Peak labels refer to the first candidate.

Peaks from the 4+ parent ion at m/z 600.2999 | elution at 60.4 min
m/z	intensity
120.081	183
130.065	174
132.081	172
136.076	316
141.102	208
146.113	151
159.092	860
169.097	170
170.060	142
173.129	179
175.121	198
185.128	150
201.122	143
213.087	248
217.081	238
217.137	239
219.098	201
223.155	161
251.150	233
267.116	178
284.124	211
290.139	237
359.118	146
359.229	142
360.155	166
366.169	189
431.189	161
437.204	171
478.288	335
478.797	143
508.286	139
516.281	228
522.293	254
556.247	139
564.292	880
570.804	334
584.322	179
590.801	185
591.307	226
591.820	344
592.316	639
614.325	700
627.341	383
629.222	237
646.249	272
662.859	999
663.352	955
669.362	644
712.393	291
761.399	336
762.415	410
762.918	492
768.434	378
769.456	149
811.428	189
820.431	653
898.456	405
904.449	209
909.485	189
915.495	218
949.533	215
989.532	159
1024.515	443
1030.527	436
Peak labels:
  175.121 y(1) +R
  614.325 y(5)
  761.399 y(6) +F
  898.456 y(7) +H
  570.804 y(8)²⁺ +K[GG]
  627.341 y(9)²⁺ +L
  662.859 y(10)²⁺ +A
  712.393 y(11)²⁺ +V
  762.918 y(12)²⁺ +T
  820.431 y(13)²⁺ +D
  646.249 b(5)
  811.428 y(13)-H2O²⁺
  629.222 b(5)-NH3
  359.118 internal DEN
  120.081 imm. F
  159.092 imm. W
  663.352 y(10)²⁺+i
ID: WTDENIDTVALK[GG]HFPNIDR
How sure: firm, 99%
Modified residues: a diglycine remnant of ubiquitin on K12
Chemical formula: C106H160N30O34
Calculated mass: 2397.1713 Da
Share of listed intensity explained: 39%
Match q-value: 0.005
Protein match: Cytoplasmic dynein 1 heavy chain 1 (DYNC1H1, Q14204)
Organism: Homo sapiens
Neutral mass: 2397.170 Da
Order not shown by the fragments: W1-N5, P15-D18

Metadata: organism=Homo sapiens. Recorded for this sample: material: kidney cells; treatment: proteasome inhibitor MG132; dose: 1 mM; time: 16 hours; medium: SILAC DMEM with 10% dialyzed fetal bovine serum; extract: K-ε-GG ubiquitin remnant peptide enrichment; method: SILAC (heavy Arg10/Lys6 vs light), Orbitrap Elite; silac mix: ASB11 overexpression (heavy) vs empty vector (light). Enzyme used for proteolysis: trypsin. Acquired with HCD fragmentation.